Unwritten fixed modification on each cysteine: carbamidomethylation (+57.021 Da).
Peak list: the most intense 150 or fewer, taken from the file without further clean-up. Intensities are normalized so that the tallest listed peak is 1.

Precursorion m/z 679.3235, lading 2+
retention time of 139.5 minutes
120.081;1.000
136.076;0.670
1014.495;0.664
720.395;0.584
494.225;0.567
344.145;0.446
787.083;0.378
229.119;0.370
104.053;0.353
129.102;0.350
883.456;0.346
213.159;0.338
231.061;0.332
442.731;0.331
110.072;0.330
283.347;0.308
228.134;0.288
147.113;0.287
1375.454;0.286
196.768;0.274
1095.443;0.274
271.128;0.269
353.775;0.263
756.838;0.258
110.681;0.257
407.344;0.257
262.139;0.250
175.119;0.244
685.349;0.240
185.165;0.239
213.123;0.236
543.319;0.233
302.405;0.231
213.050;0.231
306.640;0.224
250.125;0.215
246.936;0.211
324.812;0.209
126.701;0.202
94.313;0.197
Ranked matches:
1. DDIMYLLTMDK, probability 99%
Mods: none | Formula: C59H96N12O20S2 | Theoretical neutral mass: 1356.6305 Da | Precursor error: +1.4 ppm | Bonds covered: 7 of 10 | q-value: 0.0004 | Protein: SUMO-activating enzyme subunit 2 (uba2, A0A8C4DKP7) | Location: 262-272 | Taxon: Dicentrarchus labrax | Observed mass: 1356.632 Da | Stretches of unproven order: T8-M9
Fragment annotation:
m/z 136.076: immonium Y
m/z 1014.495: y8
m/z 720.395: y6
m/z 494.225: y4
m/z 344.145: b3
m/z 104.053: immonium M
m/z 129.102: y1-H2O
m/z 883.456: y7
m/z 231.061: b2
m/z 147.113: y1
m/z 262.139: y2
m/z 213.050: b2-H2O

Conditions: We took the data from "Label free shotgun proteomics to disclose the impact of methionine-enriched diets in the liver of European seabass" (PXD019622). The sample was prepared from Dicentrarchus labrax. Experimental condition: material: liver; time: 85 days of feeding. Enzyme used for proteolysis: trypsin. Run on Q Exactive.